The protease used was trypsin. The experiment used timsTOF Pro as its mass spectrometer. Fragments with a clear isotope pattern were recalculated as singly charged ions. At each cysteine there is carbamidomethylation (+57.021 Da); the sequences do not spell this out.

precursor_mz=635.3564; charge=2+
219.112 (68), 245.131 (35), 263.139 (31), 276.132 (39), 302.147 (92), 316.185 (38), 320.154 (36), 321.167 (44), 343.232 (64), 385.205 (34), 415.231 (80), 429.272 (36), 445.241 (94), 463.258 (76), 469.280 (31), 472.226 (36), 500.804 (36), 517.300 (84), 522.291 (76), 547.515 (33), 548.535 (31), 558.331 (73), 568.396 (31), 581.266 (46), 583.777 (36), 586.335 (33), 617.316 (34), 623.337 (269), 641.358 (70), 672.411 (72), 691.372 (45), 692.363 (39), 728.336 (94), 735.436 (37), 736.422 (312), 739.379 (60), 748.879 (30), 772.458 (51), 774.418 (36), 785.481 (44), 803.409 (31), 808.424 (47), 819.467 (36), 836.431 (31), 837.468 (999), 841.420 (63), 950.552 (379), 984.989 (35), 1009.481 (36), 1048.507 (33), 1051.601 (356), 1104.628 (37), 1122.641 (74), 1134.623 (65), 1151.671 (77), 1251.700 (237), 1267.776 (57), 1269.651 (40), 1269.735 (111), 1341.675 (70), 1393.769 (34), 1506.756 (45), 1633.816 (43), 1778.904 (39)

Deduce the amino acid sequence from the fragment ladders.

The precursor, m/z 635.3564 with charge state 2+, has neutral mass 1268.698 Da.

y series, C-terminal residue first, counted from water plus a proton (19.018):
y(n) 522.291: +503.273 = a gap of unknown composition
y(n) 623.337: +101.046 = T
y(n) 736.422: +113.085 = L/I
y(n) 837.468: +101.046 = T
y(n) 950.552: +113.084 = L/I
y(n) 1051.601: +101.049 = T
y(n) 1122.641: +71.040 = A
From the end of the y ladder to the whole peptide (MH+): 147.06 = F

From these steps alone: FATLTLT(503.273 Da). Each L may be isoleucine.

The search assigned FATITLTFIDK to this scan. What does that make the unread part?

Gap 503.273 -> FIDK (503.274)
Total: 1268.702 Da calculated, 1268.698 Da from the precursor.

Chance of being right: 99%
Peak labels: 219.112 b2, 302.147 b3-H2O, 316.185 TIT internal, 415.231 b4-H2O, 429.272 TITL internal, 517.300 y9-H2O 2+, 522.291 y4, 623.337 y5, 736.422 y6, 837.468 y7, 950.552 y8, 1051.601 y9, 1104.628 y10-H2O, 1122.641 y10